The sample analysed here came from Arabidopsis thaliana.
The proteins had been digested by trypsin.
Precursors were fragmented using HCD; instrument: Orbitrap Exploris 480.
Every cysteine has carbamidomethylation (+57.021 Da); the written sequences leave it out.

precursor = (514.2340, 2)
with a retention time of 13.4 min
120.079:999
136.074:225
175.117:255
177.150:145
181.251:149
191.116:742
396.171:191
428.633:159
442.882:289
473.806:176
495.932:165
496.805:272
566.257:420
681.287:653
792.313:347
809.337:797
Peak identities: 175.117 (y1 +R), 566.257 (y4 +YNN), 681.287 (y5 +D), 792.313 (y6-NH3), 396.171 (y6-H2O(2+)), 191.116 (a2), 120.079 (Imm-F), 136.074 (Imm-Y)
Candidate: AFQDYNNR
Probability correct: 0.90
PTMs: none
Elemental formula: C44H62N14O15
Calculated mass: 1026.4519 Da
Share of listed intensity explained: 64%
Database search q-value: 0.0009
Observed mass: 1026.453 Da